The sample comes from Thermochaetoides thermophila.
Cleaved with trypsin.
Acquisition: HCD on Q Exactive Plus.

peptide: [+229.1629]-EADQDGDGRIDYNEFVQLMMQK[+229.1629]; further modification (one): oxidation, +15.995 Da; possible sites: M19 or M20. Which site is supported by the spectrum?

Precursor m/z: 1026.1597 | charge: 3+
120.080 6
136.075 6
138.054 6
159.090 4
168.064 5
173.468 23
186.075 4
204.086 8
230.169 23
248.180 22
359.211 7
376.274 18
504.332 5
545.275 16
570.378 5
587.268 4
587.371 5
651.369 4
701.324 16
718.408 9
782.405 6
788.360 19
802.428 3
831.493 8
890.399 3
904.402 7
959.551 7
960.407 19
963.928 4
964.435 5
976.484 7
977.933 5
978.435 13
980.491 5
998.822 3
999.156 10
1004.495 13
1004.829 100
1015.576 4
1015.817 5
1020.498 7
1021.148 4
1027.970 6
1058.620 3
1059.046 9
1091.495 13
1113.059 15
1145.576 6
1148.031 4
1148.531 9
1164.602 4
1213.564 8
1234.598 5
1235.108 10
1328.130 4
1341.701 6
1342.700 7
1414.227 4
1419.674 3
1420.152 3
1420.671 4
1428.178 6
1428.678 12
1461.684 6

M20 bears the modification, and the peptide is [+229.1629]-EADQDGDGRIDYNEFVQLMM[+15.9949]QK[+229.1629]. The modification must be on M20, not on M19, to fit y3 at 651.369 and b19++ at 1213.564.

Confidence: fairly confident, 95%
What each peak is: 1004.829 (parent-CH4SO+++); 230.169 (intact tag); 960.407 (b7); 788.360 (b5); 376.274 (y1); 701.324 (b11++); 545.275 (b3); 1091.495 (b17++); 1059.046 (y15++); 718.408 (y4-CH4SO); 1148.531 (b18++ iso1); 1213.564 (b19++); 831.493 (y5-CH4SO); 359.211 (b1); 959.551 (y6-CH4SO); 904.402 (b14++); 120.080 (F immonium); 136.075 (Y immonium); 782.405 (y4); 504.332 (y2); 977.933 (b15++); 587.371 (y3-CH4SO); 1148.031 (b18++); 587.268 (b9++); 651.369 (y3); 1058.620 (y7-CH4SO)